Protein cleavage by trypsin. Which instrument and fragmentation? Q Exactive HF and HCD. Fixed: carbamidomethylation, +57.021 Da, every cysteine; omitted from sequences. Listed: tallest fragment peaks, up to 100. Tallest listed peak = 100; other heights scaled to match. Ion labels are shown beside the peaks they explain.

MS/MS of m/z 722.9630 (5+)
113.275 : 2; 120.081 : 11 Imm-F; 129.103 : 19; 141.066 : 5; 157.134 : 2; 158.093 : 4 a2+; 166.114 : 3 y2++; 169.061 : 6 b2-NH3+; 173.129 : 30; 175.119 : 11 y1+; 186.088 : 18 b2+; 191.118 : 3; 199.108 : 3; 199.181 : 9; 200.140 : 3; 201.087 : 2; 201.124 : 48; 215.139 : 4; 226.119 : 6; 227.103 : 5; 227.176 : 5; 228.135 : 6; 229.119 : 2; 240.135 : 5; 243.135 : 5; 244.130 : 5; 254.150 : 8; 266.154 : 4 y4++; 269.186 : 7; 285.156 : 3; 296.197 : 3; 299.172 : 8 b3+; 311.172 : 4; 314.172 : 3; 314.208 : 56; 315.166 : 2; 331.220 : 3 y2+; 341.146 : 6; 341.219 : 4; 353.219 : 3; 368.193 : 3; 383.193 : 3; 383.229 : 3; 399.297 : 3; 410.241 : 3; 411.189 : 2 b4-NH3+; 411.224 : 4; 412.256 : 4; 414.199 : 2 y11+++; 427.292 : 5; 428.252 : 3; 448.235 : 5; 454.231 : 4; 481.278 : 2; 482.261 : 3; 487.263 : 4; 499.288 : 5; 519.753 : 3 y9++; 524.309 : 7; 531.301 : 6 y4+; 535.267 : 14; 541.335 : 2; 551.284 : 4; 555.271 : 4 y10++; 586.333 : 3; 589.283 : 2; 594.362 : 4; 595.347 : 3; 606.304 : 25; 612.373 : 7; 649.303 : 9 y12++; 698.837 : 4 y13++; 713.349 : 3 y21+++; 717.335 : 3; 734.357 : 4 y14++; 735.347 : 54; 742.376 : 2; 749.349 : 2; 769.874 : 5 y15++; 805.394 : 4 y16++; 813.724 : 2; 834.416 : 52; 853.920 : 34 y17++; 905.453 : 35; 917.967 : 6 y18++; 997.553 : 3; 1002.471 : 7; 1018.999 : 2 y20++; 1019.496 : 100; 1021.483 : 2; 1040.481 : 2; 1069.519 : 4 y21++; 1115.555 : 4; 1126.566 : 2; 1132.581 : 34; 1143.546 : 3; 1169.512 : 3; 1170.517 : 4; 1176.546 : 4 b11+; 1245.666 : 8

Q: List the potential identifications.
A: ANLEAFTADKDIAITSDKPAAAVGMAGSFTDAERR
P(correct): 0.99
Probable co-eluting peptide: SLLINAVEASCIR [z=2] - b2+ (201.124); b3+ (314.208); b4+ (427.292); y3+ (448.235); y4+ (535.267); b5+ (541.335); y5+ (606.304); b6+ (612.373); y6+ (735.347); y7+ (834.416); y8+ (905.453); y9+ (1019.496); y10+ (1132.581); y11+ (1245.666)